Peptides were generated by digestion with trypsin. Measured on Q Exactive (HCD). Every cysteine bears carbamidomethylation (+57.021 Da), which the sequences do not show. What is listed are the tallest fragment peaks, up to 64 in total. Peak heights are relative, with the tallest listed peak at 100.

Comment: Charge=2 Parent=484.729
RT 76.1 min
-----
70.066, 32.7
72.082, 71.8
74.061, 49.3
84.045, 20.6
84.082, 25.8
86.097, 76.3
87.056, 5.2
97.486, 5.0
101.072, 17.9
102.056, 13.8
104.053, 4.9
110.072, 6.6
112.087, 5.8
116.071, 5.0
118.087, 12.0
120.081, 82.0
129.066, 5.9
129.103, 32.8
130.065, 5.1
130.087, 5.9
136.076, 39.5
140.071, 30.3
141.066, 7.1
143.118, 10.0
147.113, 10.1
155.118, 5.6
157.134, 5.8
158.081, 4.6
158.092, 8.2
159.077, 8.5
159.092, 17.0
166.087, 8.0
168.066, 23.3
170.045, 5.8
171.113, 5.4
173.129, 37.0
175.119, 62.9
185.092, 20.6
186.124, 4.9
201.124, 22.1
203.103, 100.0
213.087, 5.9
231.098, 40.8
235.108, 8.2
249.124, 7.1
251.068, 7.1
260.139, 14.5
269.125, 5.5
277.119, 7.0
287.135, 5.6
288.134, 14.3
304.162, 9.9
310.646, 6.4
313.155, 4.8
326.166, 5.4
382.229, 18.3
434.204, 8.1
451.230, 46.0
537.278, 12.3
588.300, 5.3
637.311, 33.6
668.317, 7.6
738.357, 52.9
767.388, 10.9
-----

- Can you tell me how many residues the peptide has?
  The peptide is 7 residues long.

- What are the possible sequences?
  TETWFER
Estimated confidence: 99%
Lower-ranked matches: -

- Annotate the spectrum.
  a2 = 203.103, immonium F = 120.081, y1 = 175.119, y5 = 738.357, a1 = 74.061, y3 = 451.230, b2 = 231.098, y4 = 637.311, immonium E-H2O = 84.045, immonium W = 159.092, internal-TW-CO = 260.139, internal-TW = 288.134, immonium E = 102.056, y2 = 304.162, y1-NH3 = 158.092, y6++ = 434.204, internal-FE-CO = 249.124, internal-FE = 277.119, y4-NH3++ = 310.646, b2-H2O = 213.087, immonium R-NH3 = 112.087, y2-NH3 = 287.135